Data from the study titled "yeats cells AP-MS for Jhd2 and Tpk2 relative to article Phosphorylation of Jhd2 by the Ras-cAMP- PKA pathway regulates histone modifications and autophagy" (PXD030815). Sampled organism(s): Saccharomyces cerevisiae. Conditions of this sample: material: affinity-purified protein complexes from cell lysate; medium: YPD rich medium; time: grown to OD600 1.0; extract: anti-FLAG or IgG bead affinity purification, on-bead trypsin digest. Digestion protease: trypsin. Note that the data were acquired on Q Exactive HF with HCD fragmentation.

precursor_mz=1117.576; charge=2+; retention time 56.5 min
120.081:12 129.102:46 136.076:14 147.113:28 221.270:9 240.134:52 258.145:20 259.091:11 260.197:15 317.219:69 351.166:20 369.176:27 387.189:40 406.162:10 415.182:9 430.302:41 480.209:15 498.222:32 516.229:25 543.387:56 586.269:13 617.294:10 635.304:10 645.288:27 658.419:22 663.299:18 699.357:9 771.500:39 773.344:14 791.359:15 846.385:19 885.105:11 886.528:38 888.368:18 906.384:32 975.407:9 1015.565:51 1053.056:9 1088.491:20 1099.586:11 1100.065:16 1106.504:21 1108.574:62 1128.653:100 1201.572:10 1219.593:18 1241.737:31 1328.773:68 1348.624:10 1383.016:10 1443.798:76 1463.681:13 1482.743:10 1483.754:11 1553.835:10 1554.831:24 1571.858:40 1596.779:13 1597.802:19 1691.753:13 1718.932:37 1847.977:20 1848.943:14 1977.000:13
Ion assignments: 1128.65 (y10), 1443.80 (y13), 317.22 (y3), 1328.77 (y12), 1108.57 (precursor-H2O++), 543.39 (y5), 240.13 (b2-H2O), 1015.57 (y9), 129.10 (y1-H2O), 430.30 (y4), 387.19 (b3), 1571.86 (y14), 771.50 (y7), 886.53 (y8), 1718.93 (y15), 498.22 (b4-H2O), 906.38 (b7), 1241.74 (y11), 147.11 (y1), 369.18 (b3-H2O), 645.29 (b5-H2O), 516.23 (b4), 1554.83 (y14-NH3), 658.42 (y6), 1106.50 (b9), 1088.49 (b9-H2O), 258.15 (b2), 1847.98 (y16), 846.39 (b14++), 888.37 (b7-H2O), 1219.59 (b10), 663.30 (b5), 791.36 (b6), 260.20 (y2), 773.34 (b6-H2O), 1691.75 (b14), 1977.00 (y17), 120.08 (imm. F), 259.09 (int(EE)), 635.30 (a5), 1348.62 (b11), 406.16 (int(EEF)), 1201.57 (b10-H2O), 1553.84 (y14-H2O), 1053.06 (y18++), 975.41 (b8-H2O)
First choice: EKEEFQDSILEDLDLLGIK
Confidence: 99%
Modifications: none
Elemental formula: C99H160N22O36
Bond coverage: 18 of 18
Observed mass: 2233.137 Da
Order not fixed by the main ion series: none